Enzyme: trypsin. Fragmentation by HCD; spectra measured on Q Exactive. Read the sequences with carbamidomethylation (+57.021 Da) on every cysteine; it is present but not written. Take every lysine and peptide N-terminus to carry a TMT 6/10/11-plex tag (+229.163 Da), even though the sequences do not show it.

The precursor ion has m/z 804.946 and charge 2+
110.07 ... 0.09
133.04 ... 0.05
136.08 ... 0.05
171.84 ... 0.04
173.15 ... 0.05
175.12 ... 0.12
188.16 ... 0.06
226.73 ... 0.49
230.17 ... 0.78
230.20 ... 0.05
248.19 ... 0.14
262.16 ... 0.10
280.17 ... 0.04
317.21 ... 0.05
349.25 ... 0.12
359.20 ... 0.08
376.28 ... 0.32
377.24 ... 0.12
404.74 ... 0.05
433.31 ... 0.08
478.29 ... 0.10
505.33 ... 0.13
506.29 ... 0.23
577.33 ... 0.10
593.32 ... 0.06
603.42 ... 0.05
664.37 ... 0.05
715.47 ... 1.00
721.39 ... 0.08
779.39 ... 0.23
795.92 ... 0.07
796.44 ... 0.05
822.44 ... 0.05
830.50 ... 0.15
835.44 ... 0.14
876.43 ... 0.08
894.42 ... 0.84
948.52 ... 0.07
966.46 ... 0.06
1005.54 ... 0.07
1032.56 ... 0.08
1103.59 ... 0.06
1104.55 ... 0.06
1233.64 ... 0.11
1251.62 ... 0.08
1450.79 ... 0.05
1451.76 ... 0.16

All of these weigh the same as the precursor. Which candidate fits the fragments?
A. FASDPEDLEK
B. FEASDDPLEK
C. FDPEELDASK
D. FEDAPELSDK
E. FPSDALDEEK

B
A count of matched b and y ions gives 5 for A, 13 for B, 2 for C, 4 for D and 4 for E.

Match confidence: confident, 99%
Ions assigned: y4 (715.47), b6 (894.42), whole tag (230.17), y1 (376.28), b5 (779.39), b2 (506.29), y5 (830.50), y2 (505.33), a1 (349.25), b1 (377.24), b3 (577.33), a2 (478.29), y7 (1032.56), y8 (1103.59), b8 (1104.55), b4 (664.37), prec-NH3++ (796.44)